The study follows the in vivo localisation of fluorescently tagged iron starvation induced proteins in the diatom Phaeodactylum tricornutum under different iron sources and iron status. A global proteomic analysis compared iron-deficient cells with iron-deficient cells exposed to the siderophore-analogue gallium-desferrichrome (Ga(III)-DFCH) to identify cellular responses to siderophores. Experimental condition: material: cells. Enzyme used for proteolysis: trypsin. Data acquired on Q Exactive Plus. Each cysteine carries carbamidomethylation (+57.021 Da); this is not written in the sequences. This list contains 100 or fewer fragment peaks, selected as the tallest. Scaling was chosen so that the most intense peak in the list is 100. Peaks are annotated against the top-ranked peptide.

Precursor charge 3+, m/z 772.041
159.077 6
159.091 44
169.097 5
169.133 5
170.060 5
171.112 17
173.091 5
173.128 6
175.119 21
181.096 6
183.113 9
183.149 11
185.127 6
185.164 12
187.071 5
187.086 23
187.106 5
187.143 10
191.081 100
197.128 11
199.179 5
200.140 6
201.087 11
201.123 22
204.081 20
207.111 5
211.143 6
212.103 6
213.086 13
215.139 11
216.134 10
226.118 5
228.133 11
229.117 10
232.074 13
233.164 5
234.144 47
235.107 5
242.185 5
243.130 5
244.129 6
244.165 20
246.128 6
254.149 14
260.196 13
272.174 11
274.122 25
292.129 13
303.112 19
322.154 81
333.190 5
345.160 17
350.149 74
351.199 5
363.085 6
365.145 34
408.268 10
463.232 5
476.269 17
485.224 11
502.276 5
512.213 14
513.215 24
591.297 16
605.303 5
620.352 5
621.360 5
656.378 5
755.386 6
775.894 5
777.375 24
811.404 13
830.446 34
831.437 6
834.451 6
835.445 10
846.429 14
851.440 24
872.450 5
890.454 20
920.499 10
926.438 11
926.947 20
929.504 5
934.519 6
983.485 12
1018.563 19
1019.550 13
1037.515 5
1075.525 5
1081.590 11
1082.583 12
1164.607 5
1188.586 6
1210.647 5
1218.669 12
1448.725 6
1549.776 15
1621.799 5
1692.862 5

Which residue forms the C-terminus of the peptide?
K (lysine).

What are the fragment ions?
mz,ion
234.144,y2
476.269,y4
591.297,y5
777.375,y6
890.454,y7
1218.669,y10
1448.725,y12
1549.776,y13
846.429,y15++
926.438,y16++
350.149,b2
463.232,b3
216.134,y2-H2O
173.091,y3-H2O++
872.450,y7-H2O
322.154,a2
226.118,int. AAT-H2O
244.129,int. AAT
303.112,int. CAA
345.160,int. LCA
159.091,W immonium
926.947,y16++ M+1

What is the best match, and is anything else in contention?
YWLCAATDDSIKIWDLESK
Confidence: secure, 99%

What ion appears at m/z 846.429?
m/z 846.429 is due to y15++, that is, the last 15 residues (AATDDSIKIWDLESK), charge 2+.

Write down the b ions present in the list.
b2 and b3.

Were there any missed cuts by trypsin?
n = 1; after K12.

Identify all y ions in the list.
y2, y4, y5, y6, y7, y10, y12, y13, y15 and y16.